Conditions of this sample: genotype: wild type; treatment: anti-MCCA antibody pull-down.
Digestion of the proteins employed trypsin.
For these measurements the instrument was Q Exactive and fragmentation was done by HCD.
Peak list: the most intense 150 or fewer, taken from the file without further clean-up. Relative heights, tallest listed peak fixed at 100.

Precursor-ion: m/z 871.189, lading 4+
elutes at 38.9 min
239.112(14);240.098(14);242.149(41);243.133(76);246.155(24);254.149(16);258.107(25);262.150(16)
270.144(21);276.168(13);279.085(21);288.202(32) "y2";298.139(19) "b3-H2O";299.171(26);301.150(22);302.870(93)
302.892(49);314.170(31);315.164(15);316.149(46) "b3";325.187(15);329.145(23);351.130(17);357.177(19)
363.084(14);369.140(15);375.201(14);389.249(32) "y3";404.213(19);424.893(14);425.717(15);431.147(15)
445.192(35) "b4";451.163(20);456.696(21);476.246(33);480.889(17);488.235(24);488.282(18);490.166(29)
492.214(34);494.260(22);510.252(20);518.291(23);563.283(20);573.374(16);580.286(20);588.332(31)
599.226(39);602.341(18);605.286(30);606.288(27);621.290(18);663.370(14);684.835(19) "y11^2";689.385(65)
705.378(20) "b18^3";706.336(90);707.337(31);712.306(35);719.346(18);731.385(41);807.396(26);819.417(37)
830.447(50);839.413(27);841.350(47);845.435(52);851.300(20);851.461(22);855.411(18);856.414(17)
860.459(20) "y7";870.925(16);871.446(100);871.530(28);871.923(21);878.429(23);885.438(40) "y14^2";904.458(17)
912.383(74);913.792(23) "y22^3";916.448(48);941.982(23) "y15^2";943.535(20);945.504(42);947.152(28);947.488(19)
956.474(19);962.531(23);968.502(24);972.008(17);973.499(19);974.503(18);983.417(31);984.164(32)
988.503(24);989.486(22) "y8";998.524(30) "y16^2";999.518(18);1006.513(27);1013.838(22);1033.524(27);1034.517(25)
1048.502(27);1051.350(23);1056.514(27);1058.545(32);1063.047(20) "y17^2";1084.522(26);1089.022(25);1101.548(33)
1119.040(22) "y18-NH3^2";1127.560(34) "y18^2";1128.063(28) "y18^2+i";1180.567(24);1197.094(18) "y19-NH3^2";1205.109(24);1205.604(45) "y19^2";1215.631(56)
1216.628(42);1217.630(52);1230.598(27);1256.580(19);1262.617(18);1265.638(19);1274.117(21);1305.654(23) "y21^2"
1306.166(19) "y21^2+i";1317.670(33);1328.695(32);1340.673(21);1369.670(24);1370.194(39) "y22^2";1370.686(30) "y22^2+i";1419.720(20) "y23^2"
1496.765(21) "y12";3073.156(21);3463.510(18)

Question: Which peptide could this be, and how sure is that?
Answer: SDLEAQVESLRQ(deam)ELLC(cam)LKQNHEEEVNTLR (0.85); alternatively SDLEAQVESLRQELLC(cam)LKQNHEEEVNTLR at M+1 (0.05)
The 1 Da shift has two readings: isotope or deamidation.

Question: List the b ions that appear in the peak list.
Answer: b3, b4 and b18.

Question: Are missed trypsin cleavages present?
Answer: 2 missed, following R11 and K18.

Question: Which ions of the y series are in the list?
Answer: y2, y3, y7, y8, y11, y12, y14, y15, y16, y17, y18, y19, y21, y22 and y23.

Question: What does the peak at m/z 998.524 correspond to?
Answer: m/z 998.524: y16^2, the last 16 residues (LLCLKQNHEEEVNTLR), charge 2+.